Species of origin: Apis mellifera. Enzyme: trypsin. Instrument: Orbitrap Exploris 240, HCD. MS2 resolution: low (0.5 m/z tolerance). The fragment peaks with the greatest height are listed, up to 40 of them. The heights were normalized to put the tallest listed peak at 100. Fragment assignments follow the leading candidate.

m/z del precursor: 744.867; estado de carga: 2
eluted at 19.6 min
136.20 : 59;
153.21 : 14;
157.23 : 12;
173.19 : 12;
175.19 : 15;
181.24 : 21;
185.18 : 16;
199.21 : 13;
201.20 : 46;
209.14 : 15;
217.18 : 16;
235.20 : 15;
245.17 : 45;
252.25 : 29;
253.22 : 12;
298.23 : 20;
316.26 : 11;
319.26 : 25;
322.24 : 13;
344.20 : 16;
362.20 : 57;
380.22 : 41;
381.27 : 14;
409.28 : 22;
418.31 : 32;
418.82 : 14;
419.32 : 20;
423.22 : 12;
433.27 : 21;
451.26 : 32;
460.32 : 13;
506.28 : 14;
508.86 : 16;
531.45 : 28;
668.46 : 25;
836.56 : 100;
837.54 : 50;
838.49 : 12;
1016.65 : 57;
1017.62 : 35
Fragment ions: 175.19 is y1; 319.26 is y3; 418.31 is y4; 531.45 is y5; 668.46 is y6; 836.56 is y8; 418.82 is y8++; 209.14 is b2; 409.28 is b4; 506.28 is b5; 157.23 is y1-H2O; 181.24 is a2; 252.25 is a3; 837.54 is y8 isotope
What it could be:
#1 (-17.03)-QPAEPM(+15.99)PAHIVSGR [very high, 99%]
Modified residues: cyclisation to pyroglutamate on the N-terminus and oxidation on M6
Molecular formula: C64H101N19O20S
Share of listed intensity explained: 39%
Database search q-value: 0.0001
Protein: Large ribosomal subunit protein eL21 (726056, A0A7M7G139)
Residues: 131-144
Organism: Apis mellifera
Residues whose order the peaks leave open: Q1-P2, A3-E4, P7-A8, S12-G13